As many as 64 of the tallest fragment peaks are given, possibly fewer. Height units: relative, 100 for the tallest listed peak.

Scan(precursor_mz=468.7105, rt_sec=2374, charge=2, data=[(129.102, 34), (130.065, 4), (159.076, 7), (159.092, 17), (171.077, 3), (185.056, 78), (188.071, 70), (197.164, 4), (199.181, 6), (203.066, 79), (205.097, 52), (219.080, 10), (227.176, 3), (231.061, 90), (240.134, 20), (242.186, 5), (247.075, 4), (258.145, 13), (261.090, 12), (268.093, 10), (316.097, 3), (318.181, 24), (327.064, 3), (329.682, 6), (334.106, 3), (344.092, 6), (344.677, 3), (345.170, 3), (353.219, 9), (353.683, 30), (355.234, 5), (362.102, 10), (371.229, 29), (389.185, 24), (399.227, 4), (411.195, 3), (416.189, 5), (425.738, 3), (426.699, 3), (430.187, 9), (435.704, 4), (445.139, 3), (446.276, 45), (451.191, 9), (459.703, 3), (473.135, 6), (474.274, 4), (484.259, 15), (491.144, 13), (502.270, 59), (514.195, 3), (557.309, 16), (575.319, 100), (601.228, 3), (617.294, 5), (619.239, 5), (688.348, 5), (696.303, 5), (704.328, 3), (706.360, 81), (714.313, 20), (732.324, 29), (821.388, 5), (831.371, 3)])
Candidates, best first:
1) DDMEKLW [near certain, 99%]
PTMs: none
Monoisotopic mass: 935.4059 Da
Intensity explained: 73%
Cleavages seen: 6 of 6
Order not fixed by the main ion series: none
Interpreted peaks:
y1: 205.097
y2: 318.181
y3: 446.276
y4: 575.319
y5: 706.360
y5++: 353.683
y6: 821.388
y6++: 411.195
b2: 231.061
b3: 362.102
b4: 491.144
b5: 619.239
b6: 732.324
y4-H2O: 557.309
y5-H2O: 688.348
y5-H2O++: 344.677
y5-NH3++: 345.170
b3-H2O: 344.092
b4-H2O: 473.135
b5-H2O: 601.228
b6-H2O: 714.313
a2: 203.066
a3: 334.106
a6: 704.328
parent-H2O++: 459.703
internal DM-CO: 219.080
internal EK-H2O: 240.134
internal KL: 242.186
internal DM: 247.075
internal EK: 258.145
internal ME: 261.090
internal EKL-H2O: 353.219
internal EKL: 371.229
internal MEK: 389.185
internal MEKL: 502.270
Imm-W: 159.092

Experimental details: The sample: run type: standard. The technique used to fragment the peptides was HCD. These are synthetic peptides, not a digest.